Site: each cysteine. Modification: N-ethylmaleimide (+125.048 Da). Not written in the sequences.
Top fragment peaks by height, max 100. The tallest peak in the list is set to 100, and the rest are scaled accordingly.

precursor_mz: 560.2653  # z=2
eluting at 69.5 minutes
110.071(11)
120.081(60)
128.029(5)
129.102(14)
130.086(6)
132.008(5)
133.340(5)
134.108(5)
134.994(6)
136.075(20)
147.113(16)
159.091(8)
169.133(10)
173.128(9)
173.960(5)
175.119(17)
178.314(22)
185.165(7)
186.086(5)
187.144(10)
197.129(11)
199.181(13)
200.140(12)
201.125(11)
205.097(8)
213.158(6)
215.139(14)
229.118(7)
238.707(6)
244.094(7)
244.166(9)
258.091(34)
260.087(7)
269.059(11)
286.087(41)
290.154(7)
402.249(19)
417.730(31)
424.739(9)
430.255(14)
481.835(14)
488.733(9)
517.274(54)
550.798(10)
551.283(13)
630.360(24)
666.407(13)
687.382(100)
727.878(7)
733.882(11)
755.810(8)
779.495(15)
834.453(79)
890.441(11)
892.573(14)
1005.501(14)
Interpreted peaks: imm. F 120.081, y1 175.119, internal ID-CO 201.125, internal FG 205.097, internal ID 229.118, a2 258.091, b2 286.087, y3 402.249, y7++ 417.730, y4 517.274, y5 630.360, y6 687.382, y7 834.453
Proposed peptide: GCFGIDLNR - confident, 99%
Modifications: only the fixed ones
Elemental formula: C48H74N14O15S
Monoisotopic mass: 1118.5179 Da
Bond coverage: 6 of 8
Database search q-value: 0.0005

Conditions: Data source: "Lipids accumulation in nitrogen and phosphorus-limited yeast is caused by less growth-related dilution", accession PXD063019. The study covers Yarrowia lipolytica and Rhodotorula toruloides. The sample: strain: IFO0880; material: cells; method: label-free data-dependent acquisition, Orbitrap Fusion Lumos. Proteins were digested with trypsin. Fragmentation technique: HCD.